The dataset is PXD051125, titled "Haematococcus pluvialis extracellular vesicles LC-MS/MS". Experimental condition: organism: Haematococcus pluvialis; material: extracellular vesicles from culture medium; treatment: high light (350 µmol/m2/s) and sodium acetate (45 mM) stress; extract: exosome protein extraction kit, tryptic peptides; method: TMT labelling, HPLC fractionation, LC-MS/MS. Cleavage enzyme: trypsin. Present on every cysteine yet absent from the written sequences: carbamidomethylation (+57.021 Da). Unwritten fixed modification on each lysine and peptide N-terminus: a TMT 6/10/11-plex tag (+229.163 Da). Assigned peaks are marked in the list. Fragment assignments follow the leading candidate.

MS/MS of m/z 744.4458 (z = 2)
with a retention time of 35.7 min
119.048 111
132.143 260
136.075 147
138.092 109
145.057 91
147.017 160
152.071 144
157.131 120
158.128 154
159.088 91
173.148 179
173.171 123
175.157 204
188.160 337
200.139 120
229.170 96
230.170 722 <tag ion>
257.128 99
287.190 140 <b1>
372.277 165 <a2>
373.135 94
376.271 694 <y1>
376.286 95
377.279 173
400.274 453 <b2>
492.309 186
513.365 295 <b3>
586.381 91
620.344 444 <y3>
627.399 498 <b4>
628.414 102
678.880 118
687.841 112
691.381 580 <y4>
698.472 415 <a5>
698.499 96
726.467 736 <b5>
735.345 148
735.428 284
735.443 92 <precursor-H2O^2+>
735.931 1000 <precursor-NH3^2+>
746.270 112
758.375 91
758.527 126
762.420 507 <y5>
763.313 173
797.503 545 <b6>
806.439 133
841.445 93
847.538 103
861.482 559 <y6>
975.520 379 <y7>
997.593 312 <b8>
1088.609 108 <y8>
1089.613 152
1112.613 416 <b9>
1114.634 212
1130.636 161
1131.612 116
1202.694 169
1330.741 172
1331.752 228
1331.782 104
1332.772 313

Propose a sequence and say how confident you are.
GILNVAAEDK
ID confidence: near certain
Other contenders: none